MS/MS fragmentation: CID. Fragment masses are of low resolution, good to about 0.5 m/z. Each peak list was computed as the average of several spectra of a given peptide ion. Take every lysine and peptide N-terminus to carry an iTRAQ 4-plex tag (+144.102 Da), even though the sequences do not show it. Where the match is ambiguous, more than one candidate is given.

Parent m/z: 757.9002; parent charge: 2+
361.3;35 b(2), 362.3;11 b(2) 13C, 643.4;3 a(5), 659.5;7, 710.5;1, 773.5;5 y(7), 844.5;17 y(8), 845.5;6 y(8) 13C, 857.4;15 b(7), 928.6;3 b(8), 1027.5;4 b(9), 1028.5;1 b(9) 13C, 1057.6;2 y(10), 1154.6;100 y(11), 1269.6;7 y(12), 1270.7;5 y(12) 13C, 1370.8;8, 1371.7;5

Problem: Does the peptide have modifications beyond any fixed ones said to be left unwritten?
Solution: No reportable modification.

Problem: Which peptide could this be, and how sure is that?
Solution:
1. TDPNVADAVAELR [secure]

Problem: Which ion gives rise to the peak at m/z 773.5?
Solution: The m/z 773.5 peak is y(7), meaning the last 7 residues (DAVAELR), charge 1+.

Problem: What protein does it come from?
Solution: Photosystem II repair protein PSB27-H1, chloroplastic (PSB27-1, Q9LR64), residues 94 to 106.

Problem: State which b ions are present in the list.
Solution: b2, b7, b8 and b9.